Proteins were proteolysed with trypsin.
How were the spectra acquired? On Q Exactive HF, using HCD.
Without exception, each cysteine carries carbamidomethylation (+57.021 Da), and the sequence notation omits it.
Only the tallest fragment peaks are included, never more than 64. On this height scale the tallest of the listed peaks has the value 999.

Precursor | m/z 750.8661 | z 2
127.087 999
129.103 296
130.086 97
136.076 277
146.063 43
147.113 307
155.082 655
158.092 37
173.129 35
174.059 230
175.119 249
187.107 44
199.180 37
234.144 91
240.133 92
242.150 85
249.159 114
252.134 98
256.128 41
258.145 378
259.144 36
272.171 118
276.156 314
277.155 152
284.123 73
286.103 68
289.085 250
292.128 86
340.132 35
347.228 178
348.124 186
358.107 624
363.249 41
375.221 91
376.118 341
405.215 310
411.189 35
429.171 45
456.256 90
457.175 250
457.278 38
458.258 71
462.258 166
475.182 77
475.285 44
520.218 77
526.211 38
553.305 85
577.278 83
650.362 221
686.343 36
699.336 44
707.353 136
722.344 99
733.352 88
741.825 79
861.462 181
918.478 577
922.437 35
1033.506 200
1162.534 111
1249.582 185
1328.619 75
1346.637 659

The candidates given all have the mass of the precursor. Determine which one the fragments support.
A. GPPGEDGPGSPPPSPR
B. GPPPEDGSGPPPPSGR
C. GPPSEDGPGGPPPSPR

C, peptide GPPSEDGPGGPPPSPR.

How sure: firm
Fragment annotation: 127.087 a2; 155.082 b2; 158.092 y1-17; 175.119 y1; 252.134 b3; 272.171 y2; 411.189 int PPSE; 456.256 y4; 526.211 int PPSED; 553.305 y5; 650.362 y6; 722.344 y15^2; 861.462 y9; 918.478 y10; 1033.506 y11; 1162.534 y12; 1249.582 y13; 1328.619 y14-18; 1346.637 y14